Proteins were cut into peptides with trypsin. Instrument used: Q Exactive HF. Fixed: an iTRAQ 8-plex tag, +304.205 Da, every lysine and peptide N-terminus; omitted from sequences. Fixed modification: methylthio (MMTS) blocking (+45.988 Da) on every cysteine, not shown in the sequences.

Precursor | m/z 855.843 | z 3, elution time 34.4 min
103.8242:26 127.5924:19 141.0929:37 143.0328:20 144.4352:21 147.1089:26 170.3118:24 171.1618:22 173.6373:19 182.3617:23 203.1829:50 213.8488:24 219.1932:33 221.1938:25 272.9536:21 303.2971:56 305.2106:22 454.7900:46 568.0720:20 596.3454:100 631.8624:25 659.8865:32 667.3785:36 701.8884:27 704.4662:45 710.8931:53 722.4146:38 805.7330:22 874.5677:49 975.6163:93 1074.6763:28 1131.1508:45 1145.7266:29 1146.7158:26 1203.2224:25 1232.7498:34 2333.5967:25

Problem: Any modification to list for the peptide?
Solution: No modifications to list.

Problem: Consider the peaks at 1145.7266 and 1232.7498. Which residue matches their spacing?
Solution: The separation is 87.0232, consistent with serine (S) at residue mass 87.0320.

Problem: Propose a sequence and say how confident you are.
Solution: GKNPADAASAVTGIKPR [very strong]

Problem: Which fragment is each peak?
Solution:
m/z 704.4662: y3
m/z 874.5677: y5
m/z 975.6163: y6
m/z 1074.6763: y7
m/z 1145.7266: y8
m/z 1232.7498: y9
m/z 454.7900: b3++
m/z 596.3454: b6++
m/z 631.8624: b7++
m/z 667.3785: b8++
m/z 710.8931: b9++
m/z 701.8884: b9-H2O++
m/z 305.2106: whole tag

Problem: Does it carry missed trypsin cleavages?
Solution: 1, C-terminal to K2.

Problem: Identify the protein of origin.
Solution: Twin-arginine translocation signal domain-containing protein (CFC21_078603, A0A9R1HYU4), residues 119 to 135.

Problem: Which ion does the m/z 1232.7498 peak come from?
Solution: The ion y9 gives the peak at m/z 1232.7498; it corresponds to the last 9 residues (SAVTGIKPR), charge 1+.

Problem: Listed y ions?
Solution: y3, y5, y6, y7, y8 and y9.